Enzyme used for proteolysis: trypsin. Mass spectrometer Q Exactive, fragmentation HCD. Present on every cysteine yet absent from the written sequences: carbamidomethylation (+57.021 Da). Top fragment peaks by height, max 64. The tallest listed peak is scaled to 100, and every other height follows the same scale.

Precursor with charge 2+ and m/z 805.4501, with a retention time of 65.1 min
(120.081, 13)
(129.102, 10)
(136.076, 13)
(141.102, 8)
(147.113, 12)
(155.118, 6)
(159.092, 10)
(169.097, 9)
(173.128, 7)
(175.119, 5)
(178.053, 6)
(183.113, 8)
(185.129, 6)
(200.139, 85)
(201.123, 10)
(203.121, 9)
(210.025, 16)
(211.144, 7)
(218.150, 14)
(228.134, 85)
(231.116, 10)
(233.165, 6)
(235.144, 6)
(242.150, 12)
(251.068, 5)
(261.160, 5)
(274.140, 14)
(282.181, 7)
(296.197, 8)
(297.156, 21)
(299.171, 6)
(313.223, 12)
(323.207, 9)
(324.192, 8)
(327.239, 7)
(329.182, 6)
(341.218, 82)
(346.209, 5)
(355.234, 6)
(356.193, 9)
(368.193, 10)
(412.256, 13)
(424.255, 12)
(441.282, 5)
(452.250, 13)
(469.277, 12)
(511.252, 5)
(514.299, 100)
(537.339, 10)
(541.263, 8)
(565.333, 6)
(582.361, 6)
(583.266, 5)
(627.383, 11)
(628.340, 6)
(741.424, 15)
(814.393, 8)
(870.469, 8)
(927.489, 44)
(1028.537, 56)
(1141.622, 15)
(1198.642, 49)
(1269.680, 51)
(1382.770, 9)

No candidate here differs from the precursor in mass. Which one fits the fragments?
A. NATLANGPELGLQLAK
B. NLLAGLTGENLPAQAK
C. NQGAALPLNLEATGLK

Which one? B, NLLAGLTGENLPAQAK. How many b and y ions match? 2 for A, 18 for B and 1 for C.

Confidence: 99%
Interpreted peaks: 147.113 y1, 218.150 y2, 346.209 y3, 514.299 y5, 627.383 y6, 741.424 y7, 870.469 y8, 927.489 y9, 1028.537 y10, 1141.622 y11, 1198.642 y12, 1269.680 y13, 1382.770 y14, 228.134 b2, 341.218 b3, 412.256 b4, 469.277 b5, 582.361 b6, 129.102 y1-H2O, 201.123 y2-NH3, 329.182 y3-NH3, 323.207 b3-H2O, 324.192 b3-NH3, 452.250 b5-NH3, 565.333 b6-NH3, 200.139 a2, 313.223 a3, 441.282 a5, 141.102 internal PA-CO, 169.097 internal PA, 185.129 internal LA, 211.144 internal LP, 242.150 internal LAG, 282.181 internal LPA, 297.156 internal PAQ, 355.234 internal LLAG, 368.193 internal PAQA